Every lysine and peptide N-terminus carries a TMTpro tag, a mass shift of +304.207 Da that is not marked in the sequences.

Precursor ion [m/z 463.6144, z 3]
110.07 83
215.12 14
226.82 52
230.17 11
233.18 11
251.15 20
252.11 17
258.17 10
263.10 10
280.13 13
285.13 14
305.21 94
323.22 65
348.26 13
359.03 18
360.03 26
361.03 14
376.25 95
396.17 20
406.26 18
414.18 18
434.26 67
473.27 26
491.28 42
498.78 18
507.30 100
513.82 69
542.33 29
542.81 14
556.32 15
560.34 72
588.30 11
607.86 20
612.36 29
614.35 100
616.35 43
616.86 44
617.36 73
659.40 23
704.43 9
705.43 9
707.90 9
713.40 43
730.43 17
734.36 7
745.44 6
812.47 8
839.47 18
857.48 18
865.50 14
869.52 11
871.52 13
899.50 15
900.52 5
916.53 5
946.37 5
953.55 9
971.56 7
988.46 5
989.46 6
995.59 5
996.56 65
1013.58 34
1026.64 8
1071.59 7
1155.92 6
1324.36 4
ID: APSVTNALRR, 99%
Modified residues: only the fixed ones; Monoisotopic mass: 1387.8220 Da; Bonds covered: 6 of 9; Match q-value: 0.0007
Identified fragments:
m/z 258.17: y4++
m/z 730.43: y6
m/z 916.53: y8
m/z 1013.58: y9
m/z 507.30: y9++
m/z 376.25: b1
m/z 560.34: b3
m/z 659.40: b4
m/z 607.86: b9++
m/z 612.36: y5-NH3
m/z 713.40: y6-NH3
m/z 812.47: y7-NH3
m/z 899.50: y8-NH3
m/z 996.56: y9-NH3
m/z 498.78: y9-NH3++
m/z 542.33: b3-H2O
m/z 348.26: a1
m/z 305.21: intact tag

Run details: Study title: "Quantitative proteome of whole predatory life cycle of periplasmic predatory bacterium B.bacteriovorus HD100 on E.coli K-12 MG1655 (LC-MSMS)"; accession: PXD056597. In terms of species, the sample is from Bdellovibrio bacteriovorus HD100. The sample: strain: HD100 and K-12 MG1655; material: cell pellet; genotype: wild type; medium: Ca/HEPES buffer. Protease for the digest: trypsin. The instrument used was Orbitrap Fusion Lumos.